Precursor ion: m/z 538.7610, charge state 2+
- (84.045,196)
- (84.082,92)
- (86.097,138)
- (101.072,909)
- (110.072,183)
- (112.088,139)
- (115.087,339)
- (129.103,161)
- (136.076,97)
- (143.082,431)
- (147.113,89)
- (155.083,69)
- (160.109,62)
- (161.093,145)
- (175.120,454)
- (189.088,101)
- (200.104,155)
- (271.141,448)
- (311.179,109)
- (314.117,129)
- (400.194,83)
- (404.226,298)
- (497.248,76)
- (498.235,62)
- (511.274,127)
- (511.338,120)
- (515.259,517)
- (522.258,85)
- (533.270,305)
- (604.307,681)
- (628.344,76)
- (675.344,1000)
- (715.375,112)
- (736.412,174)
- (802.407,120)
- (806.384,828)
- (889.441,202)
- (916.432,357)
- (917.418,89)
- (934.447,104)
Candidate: AAQMAAESAAR (confidence 99%)
PTMs: none | Explained intensity: 74% | Bonds covered: 7 of 10 | From protein: Small ribosomal subunit protein uS11 (rpsK, A0ABY3Z3S2) | Precursor neutral mass: 1075.507 Da | Order taken from the database: S8-A10
Explained peaks:
y1 175.120
y4 404.226
y5 533.270
y6 604.307
y7 675.344
y8 806.384
y9 934.447
b2 143.082
b3 271.141
y5-H2O 515.259
y9-H2O 916.432
y9-NH3 917.418
a2 115.087
int. AQ 200.104
imm. E-H2O 84.045
imm. Q 101.072
imm. R-NH3 112.088

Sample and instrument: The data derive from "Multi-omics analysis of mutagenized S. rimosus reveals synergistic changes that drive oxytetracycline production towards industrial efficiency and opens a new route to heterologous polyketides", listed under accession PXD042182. The biological material was derived from Streptomyces rimosus subsp. rimosus. Recorded for this sample: material: cells. The peptides come from proteins digested with trypsin. Recorded on Q Exactive HF. Fragment peaks have been charge-reduced to 1+ wherever their charge could be determined.